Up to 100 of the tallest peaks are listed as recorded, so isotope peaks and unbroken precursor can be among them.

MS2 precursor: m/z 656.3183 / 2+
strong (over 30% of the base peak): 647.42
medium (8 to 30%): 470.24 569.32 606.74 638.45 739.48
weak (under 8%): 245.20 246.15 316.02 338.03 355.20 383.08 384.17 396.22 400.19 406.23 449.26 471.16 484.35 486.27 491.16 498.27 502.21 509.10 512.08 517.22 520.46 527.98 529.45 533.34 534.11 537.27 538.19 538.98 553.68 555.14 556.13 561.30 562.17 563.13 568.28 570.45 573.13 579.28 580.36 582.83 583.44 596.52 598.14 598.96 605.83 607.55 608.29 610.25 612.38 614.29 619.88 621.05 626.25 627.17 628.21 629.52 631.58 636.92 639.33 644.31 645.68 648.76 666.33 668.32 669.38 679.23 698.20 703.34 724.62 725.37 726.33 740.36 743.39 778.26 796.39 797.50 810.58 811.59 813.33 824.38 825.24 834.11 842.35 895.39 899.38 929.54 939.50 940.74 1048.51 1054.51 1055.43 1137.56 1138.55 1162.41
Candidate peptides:
1) EQDEAAVVSHAR (confidence 99%)
Elemental formula: C53H86N18O21; Mass error: +0.4 ppm; Share of listed intensity explained: 65%; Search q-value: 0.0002; Protein match: acetyl-CoA C-acyltransferase (KP509_09G065900, A0A8T2U218); Precursor neutral mass: 1310.622 Da; Order not shown by the fragments: E1-Q2, S9-R12
Ion assignments:
y4	470.24
y4 isotope	471.16
y10++	527.98
b5-H2O	555.14
b5-H2O isotope	556.13
y5	569.32
y5 isotope	570.45
b6-H2O	626.25
b6-H2O isotope	627.17
b6	644.31
p-H2O++	647.42
y6	668.32
y6 isotope	669.38
b7-H2O	725.37
y7	739.48
y7 isotope	740.36
b7	743.39
y8	810.58
y8 isotope	811.59
b8	842.35
y9	939.50
y10	1054.51
y10 isotope	1055.43

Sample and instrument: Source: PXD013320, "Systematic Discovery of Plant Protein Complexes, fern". Sample organism: Ceratopteris richardii. Frozen fronds powdered, extracted in Tris/NaCl/NP40 buffer, fractionated by SEC (BioSep SEC-s4000), SP3 bead digestion with trypsin, C18 desalting, Orbitrap Fusion data-dependent CID, 75 min gradient. Sample conditions: run type: fraction series; material: frond extract; extract: native extract, size exclusion chromatography. The digestion used trypsin. What were the spectra measured on? Orbitrap Fusion. Low-resolution MS/MS; allow 0.5 m/z on fragment masses.